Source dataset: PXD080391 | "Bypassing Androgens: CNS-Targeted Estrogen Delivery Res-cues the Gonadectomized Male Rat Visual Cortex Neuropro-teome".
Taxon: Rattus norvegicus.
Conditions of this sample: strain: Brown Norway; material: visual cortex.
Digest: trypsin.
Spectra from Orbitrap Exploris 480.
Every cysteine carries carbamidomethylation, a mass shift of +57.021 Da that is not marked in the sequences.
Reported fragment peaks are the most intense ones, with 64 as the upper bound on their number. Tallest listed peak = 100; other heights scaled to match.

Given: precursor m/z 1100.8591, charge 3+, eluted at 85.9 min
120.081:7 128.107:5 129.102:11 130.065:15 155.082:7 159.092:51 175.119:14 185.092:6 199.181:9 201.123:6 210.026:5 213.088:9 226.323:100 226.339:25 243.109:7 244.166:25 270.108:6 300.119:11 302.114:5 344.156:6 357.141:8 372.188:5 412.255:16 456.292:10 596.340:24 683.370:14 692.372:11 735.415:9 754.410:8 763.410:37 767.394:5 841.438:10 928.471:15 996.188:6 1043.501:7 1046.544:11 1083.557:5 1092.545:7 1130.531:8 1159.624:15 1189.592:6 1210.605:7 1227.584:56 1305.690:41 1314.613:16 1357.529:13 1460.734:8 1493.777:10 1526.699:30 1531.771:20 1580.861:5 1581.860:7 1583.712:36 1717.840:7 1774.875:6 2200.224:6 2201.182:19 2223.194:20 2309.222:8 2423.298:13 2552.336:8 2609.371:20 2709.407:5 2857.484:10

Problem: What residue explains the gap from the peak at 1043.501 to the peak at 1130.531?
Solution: Observed 87.030, residue mass 87.032, matched to serine (S).

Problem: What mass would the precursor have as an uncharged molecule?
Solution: With 1.00728 as the proton mass, (m/z − 1.00728) × 3 = 3299.555 Da.

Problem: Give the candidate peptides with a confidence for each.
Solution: LLEQAHAPWLWDAWGPDSPSDSSASPSPAPK (99%)

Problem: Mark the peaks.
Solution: 129.102: y1-H2O+; 155.082: int. GP; 159.092: imm(W); 185.092: int. SP; 199.181: a2+; 213.088: int. PD; 244.166: y2+; 270.108: int. GPD; 300.119: int. PDS; 302.114: int. WD; 357.141: int. GPDS; 412.255: y4+; 596.340: y6+; 683.370: y7+; 692.372: b6+; 735.415: a7+; 754.410: y8+; 763.410: b7+; 841.438: y9+; 928.471: y10+; 1043.501: y11+; 1046.544: b9+; 1130.531: y12+; 1159.624: b10+; 1227.584: y13+; 1314.613: y14+; 1460.734: b12+; 1526.699: y16+; 1531.771: b13+; 1583.712: y17+; 1717.840: b14+; 1774.875: b15+

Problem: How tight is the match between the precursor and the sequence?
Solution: Calculated m/z 1100.8581 implies an error of +0.9 ppm.